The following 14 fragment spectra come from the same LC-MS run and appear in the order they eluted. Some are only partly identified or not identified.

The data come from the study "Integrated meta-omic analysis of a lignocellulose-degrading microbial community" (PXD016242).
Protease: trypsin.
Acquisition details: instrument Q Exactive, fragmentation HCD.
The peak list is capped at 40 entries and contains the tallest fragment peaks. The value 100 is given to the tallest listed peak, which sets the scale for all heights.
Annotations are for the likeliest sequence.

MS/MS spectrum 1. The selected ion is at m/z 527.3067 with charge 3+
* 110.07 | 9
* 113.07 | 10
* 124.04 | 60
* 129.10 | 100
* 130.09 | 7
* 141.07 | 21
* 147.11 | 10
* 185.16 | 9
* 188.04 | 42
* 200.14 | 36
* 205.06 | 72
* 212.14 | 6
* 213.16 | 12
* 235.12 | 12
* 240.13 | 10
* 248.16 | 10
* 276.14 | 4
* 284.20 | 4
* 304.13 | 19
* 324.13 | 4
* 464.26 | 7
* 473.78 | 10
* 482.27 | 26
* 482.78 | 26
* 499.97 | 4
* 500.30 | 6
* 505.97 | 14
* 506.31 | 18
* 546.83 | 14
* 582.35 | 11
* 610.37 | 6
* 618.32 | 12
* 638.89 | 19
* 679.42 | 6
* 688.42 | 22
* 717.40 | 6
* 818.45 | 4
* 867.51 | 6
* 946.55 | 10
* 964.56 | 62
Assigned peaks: 147.11: y1, 248.16: y2, 482.27: y4, 610.37: y5, 867.51: y8, 964.56: y9, 482.78: y9++, 546.83: y10++, 582.35: y11++, 638.89: y12++, 688.42: y13++, 205.06: b2, 304.13: b3, 717.40: b14++, 129.10: y1-H2O, 130.09: y1-NH3, 464.26: y4-H2O, 946.55: y9-H2O, 473.78: y9-H2O++, 679.42: y13-H2O++, 141.07: b2-CH4SO, 240.13: b3-CH4SO, 276.14: a3, 505.97: precursor-CH4SO+++, 185.16: int. VL-CO, 200.14: int. AK, 213.16: int. VL, 235.12: int. PH, 284.20: int. VLA, 110.07: H immonium, 506.31: precursor-CH4SO+++ 13C
Putative peptide: GM(ox)VLAKPGSIKPHTK
Probability correct: 0.99
Modifications: oxidation on M2
Error: +4.2 ppm
Cleavages seen: 10 of 14
Residues whose order the peaks leave open: G1-M2, G8-I10, P12-H13

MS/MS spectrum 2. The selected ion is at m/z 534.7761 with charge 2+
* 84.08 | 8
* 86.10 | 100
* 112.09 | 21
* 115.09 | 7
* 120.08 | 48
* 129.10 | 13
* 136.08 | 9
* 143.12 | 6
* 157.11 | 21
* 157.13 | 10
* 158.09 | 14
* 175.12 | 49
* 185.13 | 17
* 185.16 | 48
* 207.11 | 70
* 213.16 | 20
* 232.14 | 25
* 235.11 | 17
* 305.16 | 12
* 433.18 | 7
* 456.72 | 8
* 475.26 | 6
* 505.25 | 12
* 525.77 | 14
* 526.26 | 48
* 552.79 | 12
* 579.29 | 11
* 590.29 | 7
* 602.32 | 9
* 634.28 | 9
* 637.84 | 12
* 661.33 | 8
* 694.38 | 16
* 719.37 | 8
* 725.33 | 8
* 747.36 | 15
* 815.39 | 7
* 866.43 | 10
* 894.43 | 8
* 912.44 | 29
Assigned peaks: 175.12: y1, 815.39: y6, 912.44: y7, 456.72: y7++, 634.28: b5, 747.36: b6, 894.43: b7, 157.11: y1-H2O, 158.09: y1-NH3, 305.16: y2-NH3, 719.37: a6, 866.43: a7, 525.77: precursor-H2O++, 526.26: precursor-NH3++, 86.10: L/I immonium, 112.09: R-NH3 immonium, 120.08: F immonium, 136.08: Y immonium
Putative peptide: RPGC(cam)YLFR
Probability correct: 0.99
Modifications: carbamidomethylation on C4
Error: +3.9 ppm
Cleavages seen: 5 of 7
Residues whose order the peaks leave open: G3-Y5

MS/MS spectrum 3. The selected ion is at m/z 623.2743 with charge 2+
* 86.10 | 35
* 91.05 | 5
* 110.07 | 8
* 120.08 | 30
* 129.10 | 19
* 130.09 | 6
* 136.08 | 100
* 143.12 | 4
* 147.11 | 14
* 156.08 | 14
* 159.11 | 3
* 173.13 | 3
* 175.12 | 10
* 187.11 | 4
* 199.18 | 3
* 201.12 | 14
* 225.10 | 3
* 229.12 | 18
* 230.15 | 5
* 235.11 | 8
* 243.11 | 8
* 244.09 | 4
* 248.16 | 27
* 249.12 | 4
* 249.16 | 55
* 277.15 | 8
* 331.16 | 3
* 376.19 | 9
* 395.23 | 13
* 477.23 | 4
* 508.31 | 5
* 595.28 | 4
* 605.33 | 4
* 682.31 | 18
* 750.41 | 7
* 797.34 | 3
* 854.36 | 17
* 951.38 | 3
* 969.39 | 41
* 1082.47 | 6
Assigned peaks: 175.12: y1, 595.28: y5, 682.31: y6, 797.34: y7, 854.36: y8, 969.39: y9, 1082.47: y10, 277.15: b2, 951.38: y9-H2O, 249.16: a2, 201.12: int. LD-CO, 229.12: int. LD, 235.11: int. FS, 86.10: L/I immonium, 120.08: F immonium, 136.08: Y immonium
Putative peptide: YLDGDSGFSER
Probability correct: 0.99
Modifications: none
Error: +2.5 ppm
Cleavages seen: 7 of 10
Residues whose order the peaks leave open: G7-E10

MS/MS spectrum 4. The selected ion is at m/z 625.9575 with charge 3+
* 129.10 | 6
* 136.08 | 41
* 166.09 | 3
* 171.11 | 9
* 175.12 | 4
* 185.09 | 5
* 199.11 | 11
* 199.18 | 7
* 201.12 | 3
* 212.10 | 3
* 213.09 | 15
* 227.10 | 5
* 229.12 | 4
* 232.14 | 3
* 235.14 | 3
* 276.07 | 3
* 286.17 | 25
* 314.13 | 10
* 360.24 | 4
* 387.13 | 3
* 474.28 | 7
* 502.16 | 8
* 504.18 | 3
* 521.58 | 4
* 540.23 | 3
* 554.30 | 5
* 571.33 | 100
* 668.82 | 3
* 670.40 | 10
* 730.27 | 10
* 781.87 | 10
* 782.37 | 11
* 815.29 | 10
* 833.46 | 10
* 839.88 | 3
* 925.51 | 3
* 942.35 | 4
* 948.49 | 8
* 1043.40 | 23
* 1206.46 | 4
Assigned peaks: 175.12: y1, 232.14: y2, 360.24: y3, 474.28: y4, 571.33: y5, 286.17: y5++, 670.40: y6, 833.46: y7, 948.49: y8, 668.82: y11++, 781.87: y13++, 521.58: y13+++, 199.11: b2, 314.13: b3, 540.23: b5, 815.29: b7, 1043.40: b9, 1206.46: b10, 554.30: y5-NH3, 171.11: a2, 185.09: int. PD-CO, 201.12: int. DL-CO, 212.10: int. PN, 213.09: int. PD, 227.10: int. PE, 229.12: int. DL, 276.07: int. C(cam)D, 387.13: int. PEC(cam), 502.16: int. DPEC(cam), 504.18: int. C(cam)DLD, 730.27: int. PEC(cam)DLD, 136.08: Y immonium, 782.37: y13++ 13C
Putative peptide: TPDPEC(cam)DLDYVPNKGR
Probability correct: 0.99
Modifications: carbamidomethylation on C6
Error: +2.0 ppm
Cleavages seen: 12 of 15
Residues whose order the peaks leave open: T1-P2, P4-E5, C6-D7

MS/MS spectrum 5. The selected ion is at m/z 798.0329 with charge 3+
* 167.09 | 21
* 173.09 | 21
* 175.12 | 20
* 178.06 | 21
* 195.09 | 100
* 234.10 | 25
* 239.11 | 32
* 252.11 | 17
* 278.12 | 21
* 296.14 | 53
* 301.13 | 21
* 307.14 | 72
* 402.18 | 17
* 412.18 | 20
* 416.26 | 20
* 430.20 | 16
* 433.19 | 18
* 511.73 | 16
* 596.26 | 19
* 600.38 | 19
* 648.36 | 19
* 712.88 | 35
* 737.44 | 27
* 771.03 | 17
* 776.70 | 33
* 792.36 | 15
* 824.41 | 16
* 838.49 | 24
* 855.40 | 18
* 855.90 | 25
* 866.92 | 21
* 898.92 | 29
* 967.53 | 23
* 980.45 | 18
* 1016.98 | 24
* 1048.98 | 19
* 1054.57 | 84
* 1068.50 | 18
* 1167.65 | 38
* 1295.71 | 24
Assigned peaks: 307.14: y2, 855.40: y14++, 898.92: y15++, 980.45: y16++, 1048.98: y17++, 195.09: b2, 296.14: b3, 433.19: b4, 596.26: b5, 511.73: b10++, 866.92: y15-CH4SO++, 1016.98: y17-CH4SO++, 278.12: b3-H2O, 167.09: a2, 776.70: precursor-CH4SO+++, 792.36: precursor-NH3+++, 402.18: int. THY, 855.90: y14++ 13C
Putative peptide: GHTHYSPNAGFM(ox)ELREEIC(cam)K
Probability correct: 0.90
Modifications: oxidation on M12 and carbamidomethylation on C19
Error: +1.4 ppm
Cleavages seen: 7 of 19
Residues whose order the peaks leave open: G1-H2, P7-G10, F11-I18, C19-K20

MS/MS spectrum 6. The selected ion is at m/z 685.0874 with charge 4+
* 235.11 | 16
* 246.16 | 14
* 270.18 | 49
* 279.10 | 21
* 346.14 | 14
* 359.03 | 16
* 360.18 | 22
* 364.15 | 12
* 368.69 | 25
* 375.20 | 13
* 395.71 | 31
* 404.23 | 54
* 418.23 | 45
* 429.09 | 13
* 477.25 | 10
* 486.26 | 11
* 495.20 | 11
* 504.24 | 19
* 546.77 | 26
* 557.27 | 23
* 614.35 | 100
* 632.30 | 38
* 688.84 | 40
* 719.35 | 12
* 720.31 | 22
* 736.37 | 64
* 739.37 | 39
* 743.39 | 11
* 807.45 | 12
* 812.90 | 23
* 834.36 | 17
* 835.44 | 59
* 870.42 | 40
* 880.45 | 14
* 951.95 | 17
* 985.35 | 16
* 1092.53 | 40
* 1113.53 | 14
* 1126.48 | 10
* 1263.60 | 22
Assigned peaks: 614.35: y6, 743.39: y7, 880.45: y8, 1092.53: y10, 546.77: y10++, 1263.60: y12, 632.30: y12++, 688.84: y13++, 739.37: y14++, 812.90: y15++, 870.42: y16++, 951.95: y17++, 736.37: b7, 368.69: b7++, 835.44: b8, 418.23: b8++, 1113.53: b10, 557.27: b10++, 719.35: b7-NH3, 360.18: b7-NH3++, 807.45: a8, 279.10: int. YD, 346.14: int. DFT-H2O, 364.15: int. DFT
Putative peptide: KIHGADNVYDFTLGNPDHEPPSSVK
Probability correct: 0.90
Modifications: none
Error: +2.2 ppm
Cleavages seen: 11 of 24
Residues whose order the peaks leave open: K1-N7, G14-N15, P16-D17, P20-K25

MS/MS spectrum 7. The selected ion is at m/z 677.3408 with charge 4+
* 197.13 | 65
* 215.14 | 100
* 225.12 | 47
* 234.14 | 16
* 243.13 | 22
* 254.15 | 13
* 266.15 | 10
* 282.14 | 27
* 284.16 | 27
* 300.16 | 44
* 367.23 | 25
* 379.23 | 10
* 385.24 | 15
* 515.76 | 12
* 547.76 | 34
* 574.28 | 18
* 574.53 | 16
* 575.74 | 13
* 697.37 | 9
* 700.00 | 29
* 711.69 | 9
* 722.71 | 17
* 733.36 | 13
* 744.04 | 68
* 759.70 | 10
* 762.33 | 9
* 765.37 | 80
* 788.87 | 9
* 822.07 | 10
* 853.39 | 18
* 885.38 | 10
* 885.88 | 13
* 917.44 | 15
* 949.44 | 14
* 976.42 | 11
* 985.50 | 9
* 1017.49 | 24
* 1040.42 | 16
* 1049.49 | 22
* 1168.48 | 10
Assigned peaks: 234.14: y2, 547.76: y9++, 949.44: y16++, 1049.49: y18++, 700.00: y18+++, 765.37: y20+++, 822.07: y22+++, 243.13: b2, 300.16: b3, 515.76: y9-CH4SO++, 917.44: y16-CH4SO++, 1017.49: y18-CH4SO++, 225.12: b2-H2O, 282.14: b3-H2O, 215.14: a2, 197.13: int. PV, 266.15: int. PVS-H2O, 284.16: int. PVS, 367.23: int. GLPV
Putative peptide: EIGLPVSLKEM(ox)NIGDDRLEEM(ox)ASK
Probability correct: 0.90
Modifications: oxidation on M11 and oxidation on M21
Error: +3.3 ppm
Cleavages seen: 7 of 23
Residues whose order the peaks leave open: E1-I2, P5-V6, S7-L8, K9-D15, D16-A22, S23-K24

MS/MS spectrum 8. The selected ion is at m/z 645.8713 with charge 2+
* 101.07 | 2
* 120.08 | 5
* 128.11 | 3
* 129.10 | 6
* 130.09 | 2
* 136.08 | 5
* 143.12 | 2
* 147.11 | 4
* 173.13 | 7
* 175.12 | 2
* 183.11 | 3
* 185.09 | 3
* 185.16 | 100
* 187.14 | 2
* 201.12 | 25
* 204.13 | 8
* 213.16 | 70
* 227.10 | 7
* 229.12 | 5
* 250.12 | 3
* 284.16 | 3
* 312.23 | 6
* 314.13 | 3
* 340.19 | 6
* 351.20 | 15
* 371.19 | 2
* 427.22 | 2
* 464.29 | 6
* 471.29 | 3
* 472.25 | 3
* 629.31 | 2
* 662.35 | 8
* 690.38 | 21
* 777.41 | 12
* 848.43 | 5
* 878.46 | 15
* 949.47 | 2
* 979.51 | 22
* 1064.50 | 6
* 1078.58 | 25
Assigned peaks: 147.11: y1, 204.13: y2, 351.20: y3, 464.29: y4, 690.38: y6, 777.41: y7, 878.46: y8, 979.51: y9, 1078.58: y10, 213.16: b2, 312.23: b3, 129.10: y1-H2O, 130.09: y1-NH3, 185.16: a2, 173.13: int. VT-CO, 183.11: int. VT-H2O, 185.09: int. SP, 201.12: int. VT, 227.10: int. PE, 314.13: int. SPE, 340.19: int. PEI, 427.22: int. SPEI, 120.08: F immonium
Putative peptide: VIVTTSPEIFGK
Probability correct: 0.99
Modifications: none
Error: +3.8 ppm
Cleavages seen: 9 of 11
Residues whose order the peaks leave open: V1-I2, P7-E8

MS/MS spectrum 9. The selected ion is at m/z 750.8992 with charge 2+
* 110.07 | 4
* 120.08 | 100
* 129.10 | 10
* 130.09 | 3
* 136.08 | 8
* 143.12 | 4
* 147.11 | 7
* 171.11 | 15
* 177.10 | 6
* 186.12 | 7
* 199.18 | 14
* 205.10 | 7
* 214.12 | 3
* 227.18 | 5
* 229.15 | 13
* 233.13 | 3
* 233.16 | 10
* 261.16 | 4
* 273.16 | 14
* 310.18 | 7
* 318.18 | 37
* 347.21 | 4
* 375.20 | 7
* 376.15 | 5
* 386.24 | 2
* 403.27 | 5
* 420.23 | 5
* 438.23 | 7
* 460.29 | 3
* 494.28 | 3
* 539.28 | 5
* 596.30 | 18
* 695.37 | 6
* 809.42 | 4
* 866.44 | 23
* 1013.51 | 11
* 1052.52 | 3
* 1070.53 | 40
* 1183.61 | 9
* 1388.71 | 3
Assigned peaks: 147.11: y1, 310.18: y2, 438.23: y4, 539.28: y5, 596.30: y6, 695.37: y7, 809.42: y8, 866.44: y9, 1013.51: y10, 1070.53: y11, 1183.61: y12, 171.11: b2, 318.18: b3, 129.10: y1-H2O, 130.09: y1-NH3, 1052.52: y11-H2O, 143.12: a2, 177.10: int. GF-CO, 186.12: int. NV-CO, 205.10: int. GF, 214.12: int. NV, 233.16: int. FL-CO, 261.16: int. FL, 375.20: int. GFLG, 120.08: F immonium, 136.08: Y immonium
Putative peptide: IGFLGFGNVGTGAYK
Probability correct: 0.99
Modifications: none
Error: +4.4 ppm
Cleavages seen: 12 of 14
Residues whose order the peaks leave open: I1-G2, G12-A13

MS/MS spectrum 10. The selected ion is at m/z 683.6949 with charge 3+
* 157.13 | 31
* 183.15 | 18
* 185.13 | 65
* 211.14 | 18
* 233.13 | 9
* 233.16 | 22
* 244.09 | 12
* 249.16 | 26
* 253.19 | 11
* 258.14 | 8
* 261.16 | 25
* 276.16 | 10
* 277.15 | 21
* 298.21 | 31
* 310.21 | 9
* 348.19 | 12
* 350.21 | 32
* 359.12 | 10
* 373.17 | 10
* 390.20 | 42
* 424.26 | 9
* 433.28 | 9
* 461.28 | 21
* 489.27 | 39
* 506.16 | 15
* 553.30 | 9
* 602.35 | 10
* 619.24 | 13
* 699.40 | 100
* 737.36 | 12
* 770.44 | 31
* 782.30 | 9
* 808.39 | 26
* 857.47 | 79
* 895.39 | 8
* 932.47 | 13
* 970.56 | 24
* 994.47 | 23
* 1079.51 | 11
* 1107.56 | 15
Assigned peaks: 276.16: y2, 390.20: y3, 489.27: y4, 602.35: y5, 699.40: y6, 350.21: y6++, 770.44: y7, 857.47: y8, 970.56: y9, 185.13: b2, 298.21: b3, 461.28: b4, 932.47: b8, 1079.51: b9, 258.14: y2-H2O, 373.17: y3-NH3, 157.13: a2, 433.28: a4, 183.15: int. PI-CO, 211.14: int. PI, 244.09: int. DQ, 249.16: int. IY-CO, 277.15: int. IY, 310.21: int. PIV, 348.19: int. AIY, 359.12: int. DDQ, 424.26: int. PIVN, 506.16: int. DDQM(ox), 553.30: int. PIVNE
Putative peptide: IAIYLDDQM(ox)ISAPIVNEK
Probability correct: 0.99
Modifications: oxidation on M9
Error: +6.3 ppm
Cleavages seen: 12 of 17
Residues whose order the peaks leave open: I1-A2, L5-Q8, E17-K18

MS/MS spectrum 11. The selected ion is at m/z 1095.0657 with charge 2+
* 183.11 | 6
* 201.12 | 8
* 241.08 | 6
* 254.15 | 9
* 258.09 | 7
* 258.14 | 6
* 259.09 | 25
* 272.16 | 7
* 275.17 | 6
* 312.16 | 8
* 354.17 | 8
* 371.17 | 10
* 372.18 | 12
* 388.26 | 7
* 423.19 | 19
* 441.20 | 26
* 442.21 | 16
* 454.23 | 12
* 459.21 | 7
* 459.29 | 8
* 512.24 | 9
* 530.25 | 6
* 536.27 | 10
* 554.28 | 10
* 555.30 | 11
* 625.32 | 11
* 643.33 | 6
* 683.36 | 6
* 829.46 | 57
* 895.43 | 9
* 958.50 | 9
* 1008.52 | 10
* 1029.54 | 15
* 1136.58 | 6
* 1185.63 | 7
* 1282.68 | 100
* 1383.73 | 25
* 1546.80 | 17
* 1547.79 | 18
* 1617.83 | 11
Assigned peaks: 275.17: y2, 388.26: y3, 459.29: y4, 829.46: y7, 958.50: y8, 1029.54: y9, 1185.63: y11, 1282.68: y12, 1383.73: y13, 1546.80: y14, 1617.83: y15, 259.09: b2, 372.18: b3, 459.21: b4, 643.33: b6, 258.14: y2-NH3, 241.08: b2-H2O, 354.17: b3-H2O, 441.20: b4-H2O, 554.28: b5-H2O, 625.32: b6-H2O, 183.11: int. LS-H2O, 201.12: int. LS, 254.15: int. PGV, 258.09: int. PC(cam), 272.16: int. SLA, 371.17: int. PC(cam)L, 442.21: int. PC(cam)LA, 454.23: int. PGVAE, 555.30: int. PC(cam)LAI, 683.36: int. PC(cam)LAIQ, 1547.79: y14 13C
Putative peptide: EELSLAYTPGVAEPC(cam)LAIQK
Probability correct: 0.99
Modifications: carbamidomethylation on C15
Error: +3.8 ppm
Cleavages seen: 14 of 19
Residues whose order the peaks leave open: G10-V11, P14-L16, Q19-K20

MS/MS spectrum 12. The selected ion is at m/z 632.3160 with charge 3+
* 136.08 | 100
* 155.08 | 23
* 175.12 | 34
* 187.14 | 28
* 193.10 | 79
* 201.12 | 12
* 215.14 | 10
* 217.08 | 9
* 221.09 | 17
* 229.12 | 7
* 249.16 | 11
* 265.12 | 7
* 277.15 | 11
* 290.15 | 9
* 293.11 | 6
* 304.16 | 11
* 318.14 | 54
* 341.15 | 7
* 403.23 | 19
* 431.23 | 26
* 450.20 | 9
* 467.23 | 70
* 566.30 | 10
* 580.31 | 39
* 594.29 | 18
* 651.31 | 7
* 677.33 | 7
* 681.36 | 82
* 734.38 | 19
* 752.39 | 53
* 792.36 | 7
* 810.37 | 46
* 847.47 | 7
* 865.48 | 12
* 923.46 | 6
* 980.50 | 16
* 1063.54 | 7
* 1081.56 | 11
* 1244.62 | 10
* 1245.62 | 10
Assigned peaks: 175.12: y1, 304.16: y2, 467.23: y3, 580.31: y4, 681.36: y5, 752.39: y6, 865.48: y7, 980.50: y8, 1081.56: y9, 1244.62: y10, 221.09: b2, 318.14: b3, 651.31: b6, 450.20: y3-NH3, 734.38: y6-H2O, 847.47: y7-H2O, 1063.54: y9-H2O, 193.10: a2, 290.15: a3, 155.08: int. PG, 187.14: int. TI-CO, 201.12: int. DL-CO, 215.14: int. TI, 217.08: int. TD, 229.12: int. DL, 249.16: int. YL-CO, 265.12: int. YT, 277.15: int. YL, 293.11: int. YE, 431.23: int. PGYL, 594.29: int. PGYLY, 136.08: Y immonium, 1245.62: y10 13C
Putative peptide: GYPGYLYTDLATIYER
Probability correct: 0.75
Also possible: GYPGYLYTDLATLYER, probability 0.20

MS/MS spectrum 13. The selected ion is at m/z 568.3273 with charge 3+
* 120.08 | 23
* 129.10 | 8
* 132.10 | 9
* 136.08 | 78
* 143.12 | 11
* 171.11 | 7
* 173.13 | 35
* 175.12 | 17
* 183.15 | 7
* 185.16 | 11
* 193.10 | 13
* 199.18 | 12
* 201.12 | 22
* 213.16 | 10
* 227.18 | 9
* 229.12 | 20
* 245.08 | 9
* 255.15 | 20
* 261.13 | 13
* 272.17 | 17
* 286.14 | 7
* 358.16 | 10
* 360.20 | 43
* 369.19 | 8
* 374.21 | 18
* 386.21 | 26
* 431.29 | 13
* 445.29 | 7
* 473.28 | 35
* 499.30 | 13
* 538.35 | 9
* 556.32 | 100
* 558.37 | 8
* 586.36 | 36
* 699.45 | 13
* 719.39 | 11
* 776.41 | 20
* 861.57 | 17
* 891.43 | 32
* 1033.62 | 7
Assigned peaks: 175.12: y1, 272.17: y2, 386.21: y3, 499.30: y4, 556.32: y5, 719.39: y6, 776.41: y7, 891.43: y8, 213.16: b2, 360.20: b3, 473.28: b4, 586.36: b5, 699.45: b6, 255.15: y2-NH3, 369.19: y3-NH3, 185.16: a2, 445.29: a4, 558.37: a5, 143.12: int. GI-CO, 171.11: int. GI, 199.18: int. LI-CO, 201.12: int. LD-CO, 227.18: int. LI, 229.12: int. LD, 261.13: int. M(ox)L, 286.14: int. LDG, 374.21: int. M(ox)LI, 136.08: Y immonium
Putative peptide: LVM(ox)LIILDGYGINPR
Probability correct: 0.99
Modifications: oxidation on M3
Error: +6.6 ppm
Cleavages seen: 13 of 14
Residues whose order the peaks leave open: L1-V2

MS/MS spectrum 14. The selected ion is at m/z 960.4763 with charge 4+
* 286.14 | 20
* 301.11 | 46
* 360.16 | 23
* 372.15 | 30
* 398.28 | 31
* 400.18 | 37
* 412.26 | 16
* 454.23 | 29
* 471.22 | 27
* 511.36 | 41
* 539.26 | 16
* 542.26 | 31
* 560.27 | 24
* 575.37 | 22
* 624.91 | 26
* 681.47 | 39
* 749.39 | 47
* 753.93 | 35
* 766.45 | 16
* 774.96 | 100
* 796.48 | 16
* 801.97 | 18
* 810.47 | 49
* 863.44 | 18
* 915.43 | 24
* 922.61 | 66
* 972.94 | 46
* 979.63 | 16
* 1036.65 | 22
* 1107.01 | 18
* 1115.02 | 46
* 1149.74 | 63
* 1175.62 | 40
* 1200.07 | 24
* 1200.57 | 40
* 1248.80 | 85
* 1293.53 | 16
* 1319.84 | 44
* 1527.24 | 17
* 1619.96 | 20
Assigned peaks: 539.26: y5, 749.39: y7, 863.44: y8, 1175.62: y11, 915.43: y17++, 972.94: y18++, 1115.02: y21++, 1200.07: y23++, 1200.57: y23++ 13C
Putative peptide: NLPDFSLPNLESLGLGNIDGM(ox)TGYEPSKNPLGSYGR
Probability correct: 0.60